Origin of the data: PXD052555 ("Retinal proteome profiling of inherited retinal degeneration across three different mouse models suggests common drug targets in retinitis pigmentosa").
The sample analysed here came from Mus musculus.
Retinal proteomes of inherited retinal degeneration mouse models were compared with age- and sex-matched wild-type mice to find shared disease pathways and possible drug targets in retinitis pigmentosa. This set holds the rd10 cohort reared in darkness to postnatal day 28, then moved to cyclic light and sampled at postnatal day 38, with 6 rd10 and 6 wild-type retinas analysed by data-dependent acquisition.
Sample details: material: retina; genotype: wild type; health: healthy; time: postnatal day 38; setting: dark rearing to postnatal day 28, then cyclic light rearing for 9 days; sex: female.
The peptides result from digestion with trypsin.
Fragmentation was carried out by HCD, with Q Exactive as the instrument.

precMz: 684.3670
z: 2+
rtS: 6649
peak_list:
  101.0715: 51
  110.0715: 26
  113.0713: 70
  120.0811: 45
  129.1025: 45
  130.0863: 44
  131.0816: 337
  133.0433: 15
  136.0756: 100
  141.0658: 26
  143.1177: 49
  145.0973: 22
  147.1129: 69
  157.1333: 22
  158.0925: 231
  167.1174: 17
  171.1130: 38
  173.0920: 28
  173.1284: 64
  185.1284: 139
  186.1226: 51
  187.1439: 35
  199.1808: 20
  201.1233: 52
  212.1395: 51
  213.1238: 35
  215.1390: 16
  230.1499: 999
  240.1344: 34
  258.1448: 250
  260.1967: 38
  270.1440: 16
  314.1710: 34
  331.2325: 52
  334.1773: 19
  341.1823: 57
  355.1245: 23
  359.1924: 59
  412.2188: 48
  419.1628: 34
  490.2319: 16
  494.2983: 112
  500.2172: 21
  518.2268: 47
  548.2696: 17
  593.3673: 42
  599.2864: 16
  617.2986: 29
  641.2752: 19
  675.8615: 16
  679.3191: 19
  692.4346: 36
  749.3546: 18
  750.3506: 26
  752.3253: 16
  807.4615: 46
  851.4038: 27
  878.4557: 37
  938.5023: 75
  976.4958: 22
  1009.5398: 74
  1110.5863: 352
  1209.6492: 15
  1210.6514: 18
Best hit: [Carbamidomethyl]-TVTAMDVVYALK
Confidence: likely, 80%
Could also be: none
Neutral mass: 1366.719 Da
Matched peaks:
y1	147.1129
y2	260.1967
y3	331.2325
y4	494.2983
y5	593.3673
y6	692.4346
y7	807.4615
y8	938.5023
y9	1009.5398
y10	1110.5863
y11	1209.6492
b2	258.1448
b3	359.1924
y1-H2O	129.1025
y1-NH3	130.0863
b2-H2O	240.1344
b3-H2O	341.1823
b4-H2O	412.2188
a1	131.0816
a2	230.1499
int. TA-CO	145.0973
int. AL-CO	157.1333
int. TA	173.0920
int. VT-CO	173.1284
int. AL	185.1284
int. VT	201.1233
int. DVV	314.1710
int. VYA	334.1773
int. TAMD	419.1628
immonium Y	136.0756
y11 isotope	1210.6514